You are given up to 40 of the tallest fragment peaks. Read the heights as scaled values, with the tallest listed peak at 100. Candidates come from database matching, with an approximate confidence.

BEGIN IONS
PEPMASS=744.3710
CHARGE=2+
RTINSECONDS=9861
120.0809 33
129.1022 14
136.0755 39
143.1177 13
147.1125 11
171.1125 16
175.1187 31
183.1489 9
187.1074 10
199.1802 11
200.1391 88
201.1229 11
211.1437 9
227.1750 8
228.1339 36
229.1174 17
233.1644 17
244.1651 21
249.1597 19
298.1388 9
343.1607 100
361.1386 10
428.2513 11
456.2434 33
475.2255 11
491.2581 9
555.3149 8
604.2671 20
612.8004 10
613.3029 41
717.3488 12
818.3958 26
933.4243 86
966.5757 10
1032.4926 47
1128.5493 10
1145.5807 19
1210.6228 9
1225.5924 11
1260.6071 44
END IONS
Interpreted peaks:
m/z 175.1187: y1 +R
m/z 475.2255: y4 +QGD
m/z 604.2671: y5 +E
m/z 717.3488: y6 +I
m/z 818.3958: y7 +T
m/z 933.4243: y8 +D
m/z 1032.4926: y9 +V
m/z 1145.5807: y10 +L
m/z 1260.6071: y11 +D
m/z 228.1339: b2 +[Carbamidomethyl]-GL
m/z 343.1607: b3 +D
m/z 456.2434: b4 +L
m/z 555.3149: b5 +V
m/z 1128.5493: y10-NH3
m/z 200.1391: a2
m/z 428.2513: a4
m/z 201.1229: int(LD-CO)
m/z 229.1174: int(LD)
Likeliest peptide: [Carbamidomethyl]-GLDLVDTIEQGDR, fair

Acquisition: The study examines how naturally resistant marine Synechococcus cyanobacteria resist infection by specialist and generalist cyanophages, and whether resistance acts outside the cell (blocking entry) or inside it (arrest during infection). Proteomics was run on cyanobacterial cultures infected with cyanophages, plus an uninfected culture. Conditions of this sample: organism: Synechococcus; treatment: cyanophage infection. The protease used was trypsin. Fragmentation: HCD; instrument: Q Exactive.